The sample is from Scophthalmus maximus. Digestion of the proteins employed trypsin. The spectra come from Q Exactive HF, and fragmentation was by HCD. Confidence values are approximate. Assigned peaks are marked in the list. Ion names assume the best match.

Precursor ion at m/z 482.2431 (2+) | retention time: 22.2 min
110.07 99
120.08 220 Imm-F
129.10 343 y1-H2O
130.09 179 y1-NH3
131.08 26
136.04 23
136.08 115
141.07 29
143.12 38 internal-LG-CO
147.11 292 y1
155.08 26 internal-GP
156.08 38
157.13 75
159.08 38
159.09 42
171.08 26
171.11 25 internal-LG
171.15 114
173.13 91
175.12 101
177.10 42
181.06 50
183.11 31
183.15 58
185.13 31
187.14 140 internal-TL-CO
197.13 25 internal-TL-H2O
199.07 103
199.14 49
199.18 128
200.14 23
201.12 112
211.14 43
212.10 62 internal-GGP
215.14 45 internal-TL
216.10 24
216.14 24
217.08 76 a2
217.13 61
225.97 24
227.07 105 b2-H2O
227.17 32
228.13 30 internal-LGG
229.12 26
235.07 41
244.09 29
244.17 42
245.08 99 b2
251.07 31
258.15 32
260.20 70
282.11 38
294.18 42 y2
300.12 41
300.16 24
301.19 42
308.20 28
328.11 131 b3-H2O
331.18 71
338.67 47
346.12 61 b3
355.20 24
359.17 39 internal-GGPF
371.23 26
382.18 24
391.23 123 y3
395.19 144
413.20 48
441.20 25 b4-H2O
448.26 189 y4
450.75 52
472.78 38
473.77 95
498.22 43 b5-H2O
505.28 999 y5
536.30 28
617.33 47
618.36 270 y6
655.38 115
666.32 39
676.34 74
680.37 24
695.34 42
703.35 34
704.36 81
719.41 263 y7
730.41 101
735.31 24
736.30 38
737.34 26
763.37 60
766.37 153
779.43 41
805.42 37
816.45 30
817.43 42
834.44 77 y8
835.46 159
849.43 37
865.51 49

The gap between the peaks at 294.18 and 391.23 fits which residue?
The gap amounts to 97.05; the matching residue is proline (P) at residue mass 97.05.

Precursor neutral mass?
962.472 Da [(m/z − 1.00728) × 2].

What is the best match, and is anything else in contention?
EDTLGGPFK
Confidence in the match: secure, 99%

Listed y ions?
y1, y2, y3, y4, y5, y6, y7 and y8.